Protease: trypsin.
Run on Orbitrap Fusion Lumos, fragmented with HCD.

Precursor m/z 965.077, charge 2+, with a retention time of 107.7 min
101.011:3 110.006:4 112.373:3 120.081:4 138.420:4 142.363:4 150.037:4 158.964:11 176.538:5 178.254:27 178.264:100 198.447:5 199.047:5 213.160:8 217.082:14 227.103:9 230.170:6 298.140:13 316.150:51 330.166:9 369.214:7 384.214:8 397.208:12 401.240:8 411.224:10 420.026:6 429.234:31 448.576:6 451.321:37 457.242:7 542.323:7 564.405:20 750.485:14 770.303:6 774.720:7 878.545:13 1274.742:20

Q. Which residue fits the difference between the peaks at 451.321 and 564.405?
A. Delta = 113.084; match: leucine or isoleucine (L/I) (residue mass 113.084).

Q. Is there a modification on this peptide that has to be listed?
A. Yes (a TMTpro tag on K14).

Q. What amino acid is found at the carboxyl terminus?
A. K, lysine.

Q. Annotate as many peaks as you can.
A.
m/z 451.321: y1 +K[TMTpro]
m/z 564.405: y2 +I
m/z 750.485: y3 +W
m/z 878.545: y4 +Q
m/z 1274.742: y8
m/z 217.082: b2 +TD
m/z 316.150: b3 +V
m/z 429.234: b4 +L
m/z 542.323: b5 +I
m/z 298.140: b3-H2O
m/z 411.224: b4-H2O
m/z 401.240: a4
m/z 213.160: internal-VL
m/z 227.103: internal-PE
m/z 397.208: internal-PEAV

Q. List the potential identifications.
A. TDVLILPEAVQWIK[TMTpro]
Chance of being right: 99%